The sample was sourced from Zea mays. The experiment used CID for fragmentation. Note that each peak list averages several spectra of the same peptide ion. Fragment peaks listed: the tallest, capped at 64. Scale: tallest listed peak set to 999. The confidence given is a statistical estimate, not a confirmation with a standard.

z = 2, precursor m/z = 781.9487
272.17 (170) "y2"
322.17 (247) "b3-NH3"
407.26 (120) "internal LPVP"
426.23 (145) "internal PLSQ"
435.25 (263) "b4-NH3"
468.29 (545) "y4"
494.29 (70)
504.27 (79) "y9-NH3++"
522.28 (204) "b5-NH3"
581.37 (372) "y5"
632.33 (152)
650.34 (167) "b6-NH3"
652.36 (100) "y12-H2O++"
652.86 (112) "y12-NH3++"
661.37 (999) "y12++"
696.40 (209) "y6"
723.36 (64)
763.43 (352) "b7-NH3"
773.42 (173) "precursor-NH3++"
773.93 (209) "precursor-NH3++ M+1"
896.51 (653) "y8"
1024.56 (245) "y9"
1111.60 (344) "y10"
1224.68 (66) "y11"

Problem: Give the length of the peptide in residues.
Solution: 14 amino acid residues.

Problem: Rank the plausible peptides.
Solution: QLPLSQLSDLPVPR
Conf.: 99%

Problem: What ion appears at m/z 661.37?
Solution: m/z 661.37 corresponds to y12++, i.e. the last 12 residues (PLSQLSDLPVPR), charge 2+.

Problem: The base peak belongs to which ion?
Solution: Assignment for m/z 661.37: y12++, i.e. the last 12 residues (PLSQLSDLPVPR), charge 2+.